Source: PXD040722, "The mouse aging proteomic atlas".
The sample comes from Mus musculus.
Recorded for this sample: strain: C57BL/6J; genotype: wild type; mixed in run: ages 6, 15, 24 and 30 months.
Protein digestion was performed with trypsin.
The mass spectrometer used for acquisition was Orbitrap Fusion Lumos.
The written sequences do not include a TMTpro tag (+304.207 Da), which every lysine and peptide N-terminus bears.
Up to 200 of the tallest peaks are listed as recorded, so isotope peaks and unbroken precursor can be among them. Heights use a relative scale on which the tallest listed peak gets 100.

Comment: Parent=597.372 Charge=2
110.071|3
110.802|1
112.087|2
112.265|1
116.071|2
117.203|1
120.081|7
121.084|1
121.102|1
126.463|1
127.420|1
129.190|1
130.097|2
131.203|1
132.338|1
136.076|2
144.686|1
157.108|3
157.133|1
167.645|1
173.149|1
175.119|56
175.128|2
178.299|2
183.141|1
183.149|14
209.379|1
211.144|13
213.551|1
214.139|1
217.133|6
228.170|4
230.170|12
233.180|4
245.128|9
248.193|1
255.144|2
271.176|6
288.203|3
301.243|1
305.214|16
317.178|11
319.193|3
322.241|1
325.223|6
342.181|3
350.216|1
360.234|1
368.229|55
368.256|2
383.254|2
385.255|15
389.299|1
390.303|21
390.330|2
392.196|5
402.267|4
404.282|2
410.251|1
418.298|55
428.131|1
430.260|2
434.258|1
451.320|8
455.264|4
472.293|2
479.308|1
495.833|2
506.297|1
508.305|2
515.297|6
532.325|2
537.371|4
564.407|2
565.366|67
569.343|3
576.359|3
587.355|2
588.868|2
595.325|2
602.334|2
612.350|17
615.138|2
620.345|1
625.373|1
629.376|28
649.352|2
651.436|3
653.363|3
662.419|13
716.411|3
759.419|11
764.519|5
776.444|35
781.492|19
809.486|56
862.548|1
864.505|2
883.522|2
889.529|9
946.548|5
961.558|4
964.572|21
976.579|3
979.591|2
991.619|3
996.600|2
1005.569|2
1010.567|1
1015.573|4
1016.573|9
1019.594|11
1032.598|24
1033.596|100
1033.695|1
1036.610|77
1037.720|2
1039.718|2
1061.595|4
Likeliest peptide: IFPFPIR
Match probability: 0.99
Mods: only the fixed ones; Chemical formula: C54[13C]7H93N11[15N]2O11; Monoisotopic mass: 1192.7293 Da; Share of listed intensity explained: 56%; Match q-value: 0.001; Protein: C-X-C motif chemokine 15 (Cxcl15, Q9WVL7); Location: 130-136; Protein's organism: Mus musculus; Neutral mass: 1192.729 Da; Stretches of unproven order: none
Explained peaks:
m/z 175.12: y1
m/z 288.20: y2
m/z 385.26: y3
m/z 532.33: y4
m/z 629.38: y5
m/z 776.44: y6
m/z 418.30: b1
m/z 565.37: b2
m/z 662.42: b3
m/z 809.49: b4
m/z 157.11: y1-H2O
m/z 271.18: y2-NH3
m/z 368.23: y3-NH3
m/z 515.30: y4-NH3
m/z 612.35: y5-NH3
m/z 759.42: y6-NH3
m/z 390.30: a1
m/z 537.37: a2
m/z 781.49: a4
m/z 183.15: int(PI-CO)
m/z 211.14: int(PI)
m/z 217.13: int(FP-CO)
m/z 245.13: int(FP)
m/z 342.18: int(PFP)
m/z 392.20: int(FPF)
m/z 455.26: int(PFPI)
m/z 112.09: R-NH3 immonium
m/z 120.08: F immonium
m/z 305.21: cleaved tag
m/z 121.08: F immonium M+1